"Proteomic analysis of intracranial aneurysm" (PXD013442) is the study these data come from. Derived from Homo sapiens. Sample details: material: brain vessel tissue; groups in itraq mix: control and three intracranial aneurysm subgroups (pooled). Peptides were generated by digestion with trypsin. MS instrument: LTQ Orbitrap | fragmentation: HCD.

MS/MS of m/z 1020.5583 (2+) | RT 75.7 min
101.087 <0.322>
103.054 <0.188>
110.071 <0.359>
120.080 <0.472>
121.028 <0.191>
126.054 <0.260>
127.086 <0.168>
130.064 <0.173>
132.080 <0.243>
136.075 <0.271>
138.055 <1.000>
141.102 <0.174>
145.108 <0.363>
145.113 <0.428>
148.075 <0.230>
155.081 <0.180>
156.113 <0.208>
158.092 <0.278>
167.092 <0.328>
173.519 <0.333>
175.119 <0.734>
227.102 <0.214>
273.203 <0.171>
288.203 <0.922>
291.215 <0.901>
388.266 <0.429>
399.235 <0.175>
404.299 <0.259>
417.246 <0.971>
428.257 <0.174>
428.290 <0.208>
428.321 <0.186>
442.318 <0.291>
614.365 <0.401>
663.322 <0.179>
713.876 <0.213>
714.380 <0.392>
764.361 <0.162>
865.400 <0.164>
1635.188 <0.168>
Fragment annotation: 175.119 = y1, 288.203 = y2, 417.246 = y3, 663.322 = y5, 764.361 = y6, 713.876 = y10^2+, 442.318 = b3, 614.365 = b5, 158.092 = y1-NH3, 399.235 = y3-H2O, 136.075 = immonium Y, 145.108 = intact tag
Best match: [iTRAQ4plex]-ILAGDK[iTRAQ4plex]NYITMDELR [confident, 99%]
PTMs: an iTRAQ 4-plex tag on the N-terminus and an iTRAQ 4-plex tag on K6 | Formula: C84[13C]6H150N22[15N]2O27S | Calculated mass: 2039.0965 Da | Precursor error: +2.7 ppm | Protein match: Alpha-actinin-1 (ACTN1, P12814) | Residues: 835-849 | Taxon: Homo sapiens | Measured neutral mass: 2039.102 Da